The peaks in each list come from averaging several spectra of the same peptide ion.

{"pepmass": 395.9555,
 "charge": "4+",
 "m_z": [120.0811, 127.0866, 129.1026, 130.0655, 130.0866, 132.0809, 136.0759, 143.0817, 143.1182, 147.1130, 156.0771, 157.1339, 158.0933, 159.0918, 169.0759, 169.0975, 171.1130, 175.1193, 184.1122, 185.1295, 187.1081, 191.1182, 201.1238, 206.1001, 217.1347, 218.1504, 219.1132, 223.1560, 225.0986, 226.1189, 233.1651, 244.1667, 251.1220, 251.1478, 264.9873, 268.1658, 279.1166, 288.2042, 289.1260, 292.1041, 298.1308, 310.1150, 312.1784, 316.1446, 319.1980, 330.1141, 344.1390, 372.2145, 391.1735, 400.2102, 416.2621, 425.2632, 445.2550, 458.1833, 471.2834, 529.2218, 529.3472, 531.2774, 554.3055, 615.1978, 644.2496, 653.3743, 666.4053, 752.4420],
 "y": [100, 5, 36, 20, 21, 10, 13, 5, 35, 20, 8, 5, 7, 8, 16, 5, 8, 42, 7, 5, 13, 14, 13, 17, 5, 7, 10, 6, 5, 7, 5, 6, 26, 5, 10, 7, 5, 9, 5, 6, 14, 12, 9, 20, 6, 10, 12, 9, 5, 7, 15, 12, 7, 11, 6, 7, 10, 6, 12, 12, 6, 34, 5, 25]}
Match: MFAAVGN[+0.9840]HVVELHR
Est. probability: 99%
Chemical formula: C70H109N21O19S | Calculated monoisotopic mass: 1579.7929 Da | Bond coverage: 9 of 13 | From protein: Ribosomal small subunit pseudouridine synthase A (rsuA, P0AA43) | Residues: 189-202 | Organism: Escherichia coli
Fragment assignments: Imm-F 120.0811; y(1)-NH3 158.0933; y(1) 175.1193; a(2) 251.1220; b(2) 279.1166; GN[+0.9840]H internal 310.1150; y(2) 312.1784; y(3) 425.2632; y(7)++ 445.2550; y(9)++ 531.2774; y(4) 554.3055; y(5) 653.3743; y(6) 752.4420

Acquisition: Organism(s): Escherichia coli. MS/MS fragmentation: HCD.